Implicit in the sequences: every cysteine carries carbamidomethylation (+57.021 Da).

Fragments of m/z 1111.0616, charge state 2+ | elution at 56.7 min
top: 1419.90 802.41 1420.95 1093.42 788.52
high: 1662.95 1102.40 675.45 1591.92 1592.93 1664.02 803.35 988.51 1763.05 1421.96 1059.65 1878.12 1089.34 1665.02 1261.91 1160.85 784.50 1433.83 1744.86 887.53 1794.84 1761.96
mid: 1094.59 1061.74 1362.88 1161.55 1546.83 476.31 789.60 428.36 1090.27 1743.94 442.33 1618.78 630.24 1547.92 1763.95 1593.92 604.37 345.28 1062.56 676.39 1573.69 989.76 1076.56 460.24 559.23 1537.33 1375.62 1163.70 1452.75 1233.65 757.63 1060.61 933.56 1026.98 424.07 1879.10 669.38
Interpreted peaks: 476.31 -> y4; 604.37 -> y5 +Q; 675.45 -> y6 +A; 788.52 -> y7 +L; 887.53 -> y8 +V; 988.51 -> y9 +T; 1059.65 -> y10 +A; 1160.85 -> y11 +T; 1261.91 -> y12 +T; 1362.88 -> y13 +T; 1419.90 -> y14 +G; 1591.92 -> y16 +GD; 1662.95 -> y17 +A; 1761.96 -> y18 +V; 345.28 -> b3 +KTD; 460.24 -> b4 +D; 559.23 -> b5 +V; 802.41 -> b8 +AGD; 1233.65 -> b13; 1433.83 -> b15 +TV; 1546.83 -> b16 +L; 1743.94 -> y18-H2O; 442.33 -> b4-H2O; 669.38 -> b7-H2O; 784.50 -> b8-H2O; 1102.40 -> precursor-H2O²⁺; 676.39 -> y6 iso1; 789.60 -> y7 iso1; 803.35 -> b8 iso1; 1060.61 -> y10 iso1; 1420.95 -> y14 iso1; 1547.92 -> b16 iso1; 1592.93 -> y16 iso1; 1664.02 -> y17 iso1
Peptide call: KTDDVAGDGTTTATVLAQAMVR
Confidence: 0.99
PTMs: none | Molecular formula: C91H157N27O35S | Explained intensity: 68% | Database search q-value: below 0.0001 | Species: Cutibacterium granulosum | Order not shown by the fragments: K1-D3, G7-D8, A19-R22

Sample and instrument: Species of origin: Cutibacterium granulosum DSM 20700. The proteins underwent trypsin digestion. The spectra come from Orbitrap Fusion Lumos, and fragmentation was by CID. Fragments were measured at unit resolution, so match them within 0.5 m/z.